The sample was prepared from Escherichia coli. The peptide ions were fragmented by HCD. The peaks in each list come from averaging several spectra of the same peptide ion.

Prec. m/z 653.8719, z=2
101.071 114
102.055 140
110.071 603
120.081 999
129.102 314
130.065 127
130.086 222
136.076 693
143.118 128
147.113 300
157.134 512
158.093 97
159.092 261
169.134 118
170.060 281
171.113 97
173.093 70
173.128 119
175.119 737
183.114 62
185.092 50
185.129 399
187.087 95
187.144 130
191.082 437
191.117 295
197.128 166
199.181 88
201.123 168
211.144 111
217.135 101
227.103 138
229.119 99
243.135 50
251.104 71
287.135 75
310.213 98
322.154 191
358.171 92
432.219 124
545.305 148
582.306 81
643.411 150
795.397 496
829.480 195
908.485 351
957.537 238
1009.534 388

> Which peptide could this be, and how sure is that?
ALLTLSYLGAER (secure)

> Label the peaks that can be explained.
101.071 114 ?
102.055 140 immonium E
110.071 603 ?
120.081 999 ?
129.102 314 ?
130.065 127 ?
130.086 222 ?
136.076 693 immonium Y
143.118 128 ?
147.113 300 ?
157.134 512 a2
158.093 97 y1-NH3
159.092 261 ?
169.134 118 ?
170.060 281 ?
171.113 97 ?
173.093 70 ?
173.128 119 ?
175.119 737 y1
183.114 62 ?
185.092 50 ?
185.129 399 b2
187.087 95 ?
187.144 130 ?
191.082 437 ?
191.117 295 ?
197.128 166 ?
199.181 88 ?
201.123 168 ?
211.144 111 ?
217.135 101 ?
227.103 138 ?
229.119 99 ?
243.135 50 ?
251.104 71 ?
287.135 75 y2-NH3
310.213 98 ?
322.154 191 ?
358.171 92 y3-NH3
432.219 124 y4
545.305 148 y5
582.306 81 ?
643.411 150 ?
795.397 496 y7
829.480 195 ?
908.485 351 y8
957.537 238 ?
1009.534 388 y9

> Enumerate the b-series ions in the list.
b2.

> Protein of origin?
Enoyl-[acyl-carrier-protein] reductase [NADH] FabI (fabI, P0AEK4), residues 140 to 151.